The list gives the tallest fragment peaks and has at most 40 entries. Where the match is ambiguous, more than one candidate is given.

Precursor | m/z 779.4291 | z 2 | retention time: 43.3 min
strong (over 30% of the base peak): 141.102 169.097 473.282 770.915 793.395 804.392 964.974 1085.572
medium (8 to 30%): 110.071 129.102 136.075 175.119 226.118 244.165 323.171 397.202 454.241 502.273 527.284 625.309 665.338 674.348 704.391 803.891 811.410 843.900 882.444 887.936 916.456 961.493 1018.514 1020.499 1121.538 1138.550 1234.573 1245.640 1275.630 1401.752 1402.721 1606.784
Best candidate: RGPLIVYGNDQGIR (tentative, 60%)
Interpreted peaks: 175.119 y_1+; 473.282 y_4+; 1401.752 y_13+; 1085.572 b_10+; 770.915 precursor-NH3++; 136.075 Imm-Y

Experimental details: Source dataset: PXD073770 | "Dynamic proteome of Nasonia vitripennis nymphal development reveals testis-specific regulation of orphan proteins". The sample is from Nasonia vitripennis. The enzyme used for digestion was trypsin. Note that the instrument was Q Exactive HF.